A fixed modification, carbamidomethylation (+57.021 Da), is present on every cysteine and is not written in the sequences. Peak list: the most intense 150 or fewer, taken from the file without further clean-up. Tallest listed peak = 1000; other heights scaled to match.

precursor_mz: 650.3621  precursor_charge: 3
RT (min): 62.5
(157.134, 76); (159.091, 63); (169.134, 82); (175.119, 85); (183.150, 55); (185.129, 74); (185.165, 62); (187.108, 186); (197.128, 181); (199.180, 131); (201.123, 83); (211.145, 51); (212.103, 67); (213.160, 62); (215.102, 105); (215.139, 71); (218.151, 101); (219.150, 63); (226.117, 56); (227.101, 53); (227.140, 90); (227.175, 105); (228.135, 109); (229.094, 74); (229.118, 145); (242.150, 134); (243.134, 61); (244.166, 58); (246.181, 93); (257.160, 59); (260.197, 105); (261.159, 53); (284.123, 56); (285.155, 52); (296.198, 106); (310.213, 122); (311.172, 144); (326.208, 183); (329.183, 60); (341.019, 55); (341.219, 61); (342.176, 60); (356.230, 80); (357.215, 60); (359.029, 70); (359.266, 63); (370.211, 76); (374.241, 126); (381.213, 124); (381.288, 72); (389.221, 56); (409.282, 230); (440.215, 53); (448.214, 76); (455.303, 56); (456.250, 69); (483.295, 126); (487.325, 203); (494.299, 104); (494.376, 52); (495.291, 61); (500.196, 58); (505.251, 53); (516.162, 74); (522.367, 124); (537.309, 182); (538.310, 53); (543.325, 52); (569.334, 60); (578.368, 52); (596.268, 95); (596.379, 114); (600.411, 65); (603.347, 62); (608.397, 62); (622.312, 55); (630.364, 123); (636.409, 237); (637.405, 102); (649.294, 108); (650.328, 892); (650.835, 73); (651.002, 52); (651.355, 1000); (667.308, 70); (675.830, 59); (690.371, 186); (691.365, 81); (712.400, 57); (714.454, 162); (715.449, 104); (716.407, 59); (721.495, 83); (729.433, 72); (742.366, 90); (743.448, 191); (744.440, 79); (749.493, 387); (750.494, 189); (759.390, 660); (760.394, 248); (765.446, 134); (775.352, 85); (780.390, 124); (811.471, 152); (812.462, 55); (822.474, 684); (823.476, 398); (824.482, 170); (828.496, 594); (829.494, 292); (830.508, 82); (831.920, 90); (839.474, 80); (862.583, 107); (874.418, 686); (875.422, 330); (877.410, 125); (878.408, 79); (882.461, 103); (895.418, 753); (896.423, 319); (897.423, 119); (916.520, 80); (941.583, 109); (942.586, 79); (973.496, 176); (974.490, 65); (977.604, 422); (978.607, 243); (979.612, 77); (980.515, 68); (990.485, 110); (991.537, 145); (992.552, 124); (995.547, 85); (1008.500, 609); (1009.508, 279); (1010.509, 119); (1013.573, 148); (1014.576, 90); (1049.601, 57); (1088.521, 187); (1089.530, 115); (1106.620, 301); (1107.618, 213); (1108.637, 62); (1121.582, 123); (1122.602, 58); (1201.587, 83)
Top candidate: EISHEAIDLINNLLQVK 99%
Mods: none
Molecular formula: C86H145N23O28
Mass error: +0.8 ppm
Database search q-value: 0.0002
Neutral mass: 1948.064 Da
Residues whose order the peaks leave open: E1-I2, S3-E5, V16-K17
Peak identities:
895.418  b8
1008.500  b9
828.496  y7
896.423  b8+i
829.494  y7+i
1009.508  b9+i
487.325  y4
714.454  y6
811.471  y7-17
374.241  y3
877.410  b8-18
780.390  b7
1121.582  b10
897.423  b8+2i
1010.509  b9+2i
990.485  b9-18
941.583  y8
596.268  b5
246.181  y2
356.230  y3-18
878.408  b8-18+i
942.586  y8+i
448.214  b8^2
215.139  a2
667.308  b6
456.250  DLIN internal
600.411  y5
243.134  b2
341.219  LIN internal
342.176  INN internal
357.215  y3-17
244.166  y4^2

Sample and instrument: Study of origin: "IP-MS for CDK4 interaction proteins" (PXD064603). The sample derives from Homo sapiens. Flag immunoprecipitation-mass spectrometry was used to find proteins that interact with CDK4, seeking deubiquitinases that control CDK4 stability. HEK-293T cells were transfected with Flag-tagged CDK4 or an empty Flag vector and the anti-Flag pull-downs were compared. The sample was digested using trypsin. Fragmentation by HCD; spectra measured on Orbitrap Fusion Lumos.